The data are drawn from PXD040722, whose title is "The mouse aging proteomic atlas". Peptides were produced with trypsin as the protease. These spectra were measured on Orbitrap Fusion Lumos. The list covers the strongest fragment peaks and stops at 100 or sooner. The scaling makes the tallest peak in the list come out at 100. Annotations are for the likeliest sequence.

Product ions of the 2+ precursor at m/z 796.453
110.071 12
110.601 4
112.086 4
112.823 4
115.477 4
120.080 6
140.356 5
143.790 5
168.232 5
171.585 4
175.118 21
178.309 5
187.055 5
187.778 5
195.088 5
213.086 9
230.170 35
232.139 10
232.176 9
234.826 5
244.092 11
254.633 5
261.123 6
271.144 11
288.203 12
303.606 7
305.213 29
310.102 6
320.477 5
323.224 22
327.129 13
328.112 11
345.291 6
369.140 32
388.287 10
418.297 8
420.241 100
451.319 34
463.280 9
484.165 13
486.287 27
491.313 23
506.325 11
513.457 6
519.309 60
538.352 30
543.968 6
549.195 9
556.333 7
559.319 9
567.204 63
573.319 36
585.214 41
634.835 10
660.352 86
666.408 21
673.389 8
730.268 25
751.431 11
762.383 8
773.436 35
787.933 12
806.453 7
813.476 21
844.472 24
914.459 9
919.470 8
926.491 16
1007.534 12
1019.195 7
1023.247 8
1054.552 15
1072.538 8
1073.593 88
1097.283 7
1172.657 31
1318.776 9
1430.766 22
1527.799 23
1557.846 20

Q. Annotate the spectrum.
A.
  451.319 y1 +K[+304.2071]
  538.352 y2 +S
  666.408 y3 +Q
  813.476 y4 +F
  1073.593 y6 +PY
  1172.657 y7 +V
  420.241 b1 +[+304.2071]-D
  519.309 b2 +V
  926.491 b5 +PYF
  1054.552 b6 +Q
  491.313 a2
  787.933 prec-NH3^2+
  120.080 immonium F
  305.213 cleaved tag

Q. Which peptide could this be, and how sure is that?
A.
1) [+304.2071]-DVPYFQSK[+304.2071]: secure, 99%

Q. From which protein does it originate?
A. Rapamycin-insensitive companion of mTOR (Rictor, Q6QI06), residues 1440 to 1447.

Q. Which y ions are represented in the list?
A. y1, y2, y3, y4, y6 and y7.

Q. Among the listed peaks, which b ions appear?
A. b1, b2, b5 and b6.

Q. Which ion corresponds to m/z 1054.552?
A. At m/z 1054.552: b6, corresponding to the first 6 residues (DVPYFQ), charge 1+.